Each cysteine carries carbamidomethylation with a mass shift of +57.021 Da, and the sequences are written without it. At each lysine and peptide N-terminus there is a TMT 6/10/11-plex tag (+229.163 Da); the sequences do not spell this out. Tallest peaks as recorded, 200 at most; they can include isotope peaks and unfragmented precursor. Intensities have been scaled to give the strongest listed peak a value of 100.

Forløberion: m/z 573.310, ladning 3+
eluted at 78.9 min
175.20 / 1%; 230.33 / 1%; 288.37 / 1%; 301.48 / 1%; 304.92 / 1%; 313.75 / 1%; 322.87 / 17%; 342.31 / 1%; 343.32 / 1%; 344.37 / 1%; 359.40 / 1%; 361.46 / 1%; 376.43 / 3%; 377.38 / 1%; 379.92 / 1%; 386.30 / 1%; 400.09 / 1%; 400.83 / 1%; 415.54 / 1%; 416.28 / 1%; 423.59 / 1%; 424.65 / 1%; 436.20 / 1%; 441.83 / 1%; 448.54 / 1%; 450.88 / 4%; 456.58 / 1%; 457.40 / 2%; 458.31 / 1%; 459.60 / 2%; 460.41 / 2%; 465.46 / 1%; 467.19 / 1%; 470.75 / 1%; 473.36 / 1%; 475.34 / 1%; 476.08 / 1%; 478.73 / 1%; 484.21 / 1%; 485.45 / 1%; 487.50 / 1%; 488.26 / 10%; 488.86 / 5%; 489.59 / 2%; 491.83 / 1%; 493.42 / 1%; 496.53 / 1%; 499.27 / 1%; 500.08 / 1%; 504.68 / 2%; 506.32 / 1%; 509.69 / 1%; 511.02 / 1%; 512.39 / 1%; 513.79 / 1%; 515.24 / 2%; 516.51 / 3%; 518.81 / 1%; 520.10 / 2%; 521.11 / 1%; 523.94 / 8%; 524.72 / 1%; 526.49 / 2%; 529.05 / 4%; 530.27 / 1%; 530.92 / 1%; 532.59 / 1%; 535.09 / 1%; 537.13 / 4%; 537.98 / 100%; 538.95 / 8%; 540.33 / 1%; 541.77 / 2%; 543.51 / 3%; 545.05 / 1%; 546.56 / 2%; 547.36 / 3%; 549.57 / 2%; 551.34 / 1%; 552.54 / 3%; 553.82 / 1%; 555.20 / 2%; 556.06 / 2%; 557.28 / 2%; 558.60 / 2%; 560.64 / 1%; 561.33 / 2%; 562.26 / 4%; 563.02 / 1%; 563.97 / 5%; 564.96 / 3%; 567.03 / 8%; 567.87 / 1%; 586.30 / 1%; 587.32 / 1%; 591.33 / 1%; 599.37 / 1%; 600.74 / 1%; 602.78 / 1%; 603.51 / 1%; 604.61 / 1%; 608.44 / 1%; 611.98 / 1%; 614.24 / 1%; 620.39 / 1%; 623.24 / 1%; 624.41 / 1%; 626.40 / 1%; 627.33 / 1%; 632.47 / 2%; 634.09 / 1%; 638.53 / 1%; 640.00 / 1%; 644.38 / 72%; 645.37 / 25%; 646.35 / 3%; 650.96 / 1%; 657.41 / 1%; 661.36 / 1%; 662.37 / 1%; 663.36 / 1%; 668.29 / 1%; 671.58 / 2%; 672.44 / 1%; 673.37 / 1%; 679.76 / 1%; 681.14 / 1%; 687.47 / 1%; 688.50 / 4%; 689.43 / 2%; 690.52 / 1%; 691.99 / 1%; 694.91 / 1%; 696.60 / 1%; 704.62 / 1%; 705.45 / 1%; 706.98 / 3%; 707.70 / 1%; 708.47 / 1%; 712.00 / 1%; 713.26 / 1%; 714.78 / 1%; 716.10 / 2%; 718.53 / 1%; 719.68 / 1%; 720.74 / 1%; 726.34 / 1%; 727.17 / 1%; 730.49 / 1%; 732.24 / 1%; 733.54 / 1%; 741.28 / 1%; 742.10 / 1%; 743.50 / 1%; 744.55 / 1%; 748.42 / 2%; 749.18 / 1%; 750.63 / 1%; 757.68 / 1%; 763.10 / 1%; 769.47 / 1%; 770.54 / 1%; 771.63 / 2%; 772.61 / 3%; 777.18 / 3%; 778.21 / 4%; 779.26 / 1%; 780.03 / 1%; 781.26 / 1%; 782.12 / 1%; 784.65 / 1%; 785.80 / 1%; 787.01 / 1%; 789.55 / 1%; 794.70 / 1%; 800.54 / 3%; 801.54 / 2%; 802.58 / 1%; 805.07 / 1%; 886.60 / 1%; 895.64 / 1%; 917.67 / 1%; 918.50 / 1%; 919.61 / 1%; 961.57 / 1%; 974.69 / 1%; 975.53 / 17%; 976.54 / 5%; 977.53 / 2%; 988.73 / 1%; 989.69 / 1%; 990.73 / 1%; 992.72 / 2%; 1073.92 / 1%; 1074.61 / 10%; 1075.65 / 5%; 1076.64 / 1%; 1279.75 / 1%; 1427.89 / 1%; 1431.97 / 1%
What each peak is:
  547.36 y5
  644.38 y6 +P
  322.87 y6^2
  800.54 y8 +GV
  975.53 b7
  488.26 b7^2
  1074.61 b8 +V
  537.98 b8^2
  772.61 b13^2
  529.05 b8-H2O^2
  706.98 b12-H2O^2
  645.37 y6 13C
  976.54 b7 13C
  1075.65 b8 13C
Suggested sequence: LDTETEGVPSTAIR (prob. 99%)
Modified residues: only the fixed ones
Molecular formula: C70[13C]4H125N18[15N]O27
Calculated monoisotopic mass: 1716.9097 Da
Matched intensity: 53%
Protein's organism: Homo sapiens
Measured neutral mass: 1716.908 Da

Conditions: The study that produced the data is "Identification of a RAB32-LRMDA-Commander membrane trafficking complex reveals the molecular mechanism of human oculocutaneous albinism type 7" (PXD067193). Species sampled: Homo sapiens. Proteins were subjected to digestion with trypsin. Fragmentation by CID. Fragment tolerance: 0.5 m/z.